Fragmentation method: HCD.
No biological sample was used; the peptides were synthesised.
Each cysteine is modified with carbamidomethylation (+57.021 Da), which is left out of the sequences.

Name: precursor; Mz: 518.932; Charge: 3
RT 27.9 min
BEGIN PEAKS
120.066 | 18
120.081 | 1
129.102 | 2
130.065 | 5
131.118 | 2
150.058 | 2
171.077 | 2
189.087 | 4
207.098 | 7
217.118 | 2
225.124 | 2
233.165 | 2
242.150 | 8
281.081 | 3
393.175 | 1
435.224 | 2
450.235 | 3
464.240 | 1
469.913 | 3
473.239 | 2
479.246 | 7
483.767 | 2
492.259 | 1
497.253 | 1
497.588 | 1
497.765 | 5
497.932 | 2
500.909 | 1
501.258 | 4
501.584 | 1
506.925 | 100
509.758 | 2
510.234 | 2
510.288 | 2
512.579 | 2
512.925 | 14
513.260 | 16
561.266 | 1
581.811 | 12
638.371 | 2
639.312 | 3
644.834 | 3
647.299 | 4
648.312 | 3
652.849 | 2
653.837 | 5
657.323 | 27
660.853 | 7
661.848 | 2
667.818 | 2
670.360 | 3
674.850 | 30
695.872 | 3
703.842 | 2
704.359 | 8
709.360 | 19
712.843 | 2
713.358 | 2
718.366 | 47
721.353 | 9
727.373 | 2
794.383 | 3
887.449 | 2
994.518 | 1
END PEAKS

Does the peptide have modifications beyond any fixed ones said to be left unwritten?
No modifications to list.

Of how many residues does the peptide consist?
13 residues long.

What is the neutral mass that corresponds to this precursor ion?
1553.774 Da, where the mass equals 3 times (m/z − 1.00728).

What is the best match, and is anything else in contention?
LQYRPAQHPAWST
Chance of being right: 0.99

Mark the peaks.
718.366,b12++
674.850,b11++
657.323,y11++
709.360,b12-H2O++
120.066,y1
513.260,precursor-NH3+++
512.925,precursor-H2O+++
581.811,b10++
721.353,y12++
242.150,b2
207.098,y2
497.765,b8++
189.087,y2-H2O
648.312,y11-H2O++
712.843,y12-NH3++
225.124,b2-NH3
994.518,b8
393.175,y3
561.266,y5

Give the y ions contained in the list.
y1, y2, y3, y5, y11 and y12.

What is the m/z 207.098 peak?
At m/z 207.098 the ion is y2, which denotes the last 2 residues (ST), charge 1+.